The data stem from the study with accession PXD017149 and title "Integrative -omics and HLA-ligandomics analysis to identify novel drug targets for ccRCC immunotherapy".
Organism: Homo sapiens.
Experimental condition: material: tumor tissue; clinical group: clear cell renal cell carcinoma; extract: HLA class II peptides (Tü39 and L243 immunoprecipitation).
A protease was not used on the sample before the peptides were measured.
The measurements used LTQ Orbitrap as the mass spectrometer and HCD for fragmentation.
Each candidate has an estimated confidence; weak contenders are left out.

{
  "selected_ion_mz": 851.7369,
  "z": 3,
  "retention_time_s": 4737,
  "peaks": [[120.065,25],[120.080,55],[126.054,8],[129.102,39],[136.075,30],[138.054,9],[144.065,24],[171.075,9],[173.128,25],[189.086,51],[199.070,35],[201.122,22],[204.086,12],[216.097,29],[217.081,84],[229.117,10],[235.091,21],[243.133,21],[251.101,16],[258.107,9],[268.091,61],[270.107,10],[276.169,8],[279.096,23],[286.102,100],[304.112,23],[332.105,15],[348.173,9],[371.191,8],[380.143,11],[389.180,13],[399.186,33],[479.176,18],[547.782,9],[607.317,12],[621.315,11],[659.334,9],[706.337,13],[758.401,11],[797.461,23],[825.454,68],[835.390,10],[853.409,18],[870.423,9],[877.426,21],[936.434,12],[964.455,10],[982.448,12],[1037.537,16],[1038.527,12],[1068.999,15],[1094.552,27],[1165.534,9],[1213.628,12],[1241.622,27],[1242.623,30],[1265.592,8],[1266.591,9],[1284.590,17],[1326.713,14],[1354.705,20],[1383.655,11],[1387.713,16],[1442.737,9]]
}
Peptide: DTSLFSDEFKVETSNKVLDYDT
Certainty: fairly high
Next best: -
Monoisotopic mass: 2552.1806 Da | Share of listed intensity explained: 41% | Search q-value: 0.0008 | Protein: Disintegrin and metalloproteinase domain-containing protein 10 (ADAM10, O14672) | Species: Homo sapiens
Marked peaks: y1 120.065; F immonium 120.080; Y immonium 136.075; a2 189.086; b2-H2O 199.070; b2 217.081; y2 235.091; b3-H2O 286.102; b3 304.112; int(SDE) 332.105; y3-H2O 380.143; b4-H2O 399.186; int(FSDE) 479.176; b17++ 964.455; y18++ 1068.999; y11 1284.590; y12 1383.655
Probable second peptide in the scan: TNVPRASVPDGFLSEL (2+, m/z 851.45): b2 216.097; y3 348.173; b8 825.454; y8 877.426; b10 1037.537; b11 1094.552; b12 1241.622; b13 1354.705; y13 1387.713